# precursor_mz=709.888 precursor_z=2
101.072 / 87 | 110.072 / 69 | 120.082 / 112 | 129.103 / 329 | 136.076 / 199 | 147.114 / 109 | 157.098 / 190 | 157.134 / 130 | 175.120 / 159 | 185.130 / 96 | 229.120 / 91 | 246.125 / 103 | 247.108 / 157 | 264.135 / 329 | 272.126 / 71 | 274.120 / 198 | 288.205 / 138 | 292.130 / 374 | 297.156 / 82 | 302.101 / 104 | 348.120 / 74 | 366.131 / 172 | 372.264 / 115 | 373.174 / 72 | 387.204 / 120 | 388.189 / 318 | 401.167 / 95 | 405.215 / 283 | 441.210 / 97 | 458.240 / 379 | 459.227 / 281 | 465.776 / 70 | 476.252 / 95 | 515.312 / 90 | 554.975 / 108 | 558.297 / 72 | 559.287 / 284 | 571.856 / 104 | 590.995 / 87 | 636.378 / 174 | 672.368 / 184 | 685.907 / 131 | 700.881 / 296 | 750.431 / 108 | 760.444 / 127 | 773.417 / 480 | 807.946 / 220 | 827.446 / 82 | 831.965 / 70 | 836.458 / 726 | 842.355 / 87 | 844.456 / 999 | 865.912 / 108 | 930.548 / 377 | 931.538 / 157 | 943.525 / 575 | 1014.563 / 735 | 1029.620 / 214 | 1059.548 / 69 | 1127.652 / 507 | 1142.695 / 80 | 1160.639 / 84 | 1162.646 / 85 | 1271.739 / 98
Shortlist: {"QYIAVATLTPGER": "confident"}
Share of listed intensity explained: 56%; Stretches of unproven order: Q1-Y2, P10-E12
Fragment ions: 101.072: a1; 136.076: imm. Y; 157.134: internal IA-CO; 175.120: y1; 185.130: internal IA; 264.135: a2; 274.120: b2-H2O; 292.130: b2; 388.189: b3-NH3; 405.215: b3; 441.210: y4-NH3; 458.240: y4; 459.227: b4-NH3; 476.252: b4; 558.297: b5-NH3; 559.287: y5; 672.368: y6; 700.881: precursor-H2O 2+; 773.417: y7; 844.456: y8; 943.525: y9; 1014.563: y10; 1127.652: y11

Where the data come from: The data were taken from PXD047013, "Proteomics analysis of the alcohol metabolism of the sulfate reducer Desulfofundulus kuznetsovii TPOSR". Sample organism: Desulfofundulus sp. TPOSR. Sample details: strain: TPOSR (DSM 110707); genome: GCF_011393055.1; material: cells; treatment: lactate (20 mM) as electron donor; time: mid-exponential phase. The peptides come from proteins digested with trypsin. Peptides were fragmented with HCD and the spectra were recorded on Orbitrap Exploris 480.